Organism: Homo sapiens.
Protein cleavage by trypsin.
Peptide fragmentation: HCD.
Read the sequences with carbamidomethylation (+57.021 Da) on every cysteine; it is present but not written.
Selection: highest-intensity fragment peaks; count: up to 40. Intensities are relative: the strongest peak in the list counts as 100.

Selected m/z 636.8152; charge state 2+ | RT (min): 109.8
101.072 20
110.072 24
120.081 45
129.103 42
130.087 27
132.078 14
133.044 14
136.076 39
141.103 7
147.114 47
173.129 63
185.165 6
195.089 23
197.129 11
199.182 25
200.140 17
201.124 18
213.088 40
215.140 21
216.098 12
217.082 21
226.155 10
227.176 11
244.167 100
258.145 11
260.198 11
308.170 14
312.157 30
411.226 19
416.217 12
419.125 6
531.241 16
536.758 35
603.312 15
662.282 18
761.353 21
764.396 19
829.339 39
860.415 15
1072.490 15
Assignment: SLPDVVMN(deam)GDPK
Estimated probability: 99%
Cleavages seen: 8 of 11
Precursor neutral mass: 1271.616 Da
Residues whose order the peaks leave open: S1-L2, P3-D4, G9-D10
Annotated peaks:
101.072 20 ?
110.072 24 ?
120.081 45 ?
129.103 42 y1-H2O
130.087 27 y1-NH3
132.078 14 ?
133.044 14 ?
136.076 39 ?
141.103 7 ?
147.114 47 y1
173.129 63 a2
185.165 6 ?
195.089 23 ?
197.129 11 ?
199.182 25 ?
200.140 17 ?
201.124 18 b2
213.088 40 internal PD
215.140 21 ?
216.098 12 ?
217.082 21 ?
226.155 10 y2-H2O
227.176 11 ?
244.167 100 y2
258.145 11 ?
260.198 11 ?
308.170 14 ?
312.157 30 internal PDV
411.226 19 internal PDVV
416.217 12 y4
419.125 6 internal MN(deam)GD
531.241 16 y5
536.758 35 y10++
603.312 15 ?
662.282 18 y6
761.353 21 y7
764.396 19 ?
829.339 39 ?
860.415 15 y8
1072.490 15 y10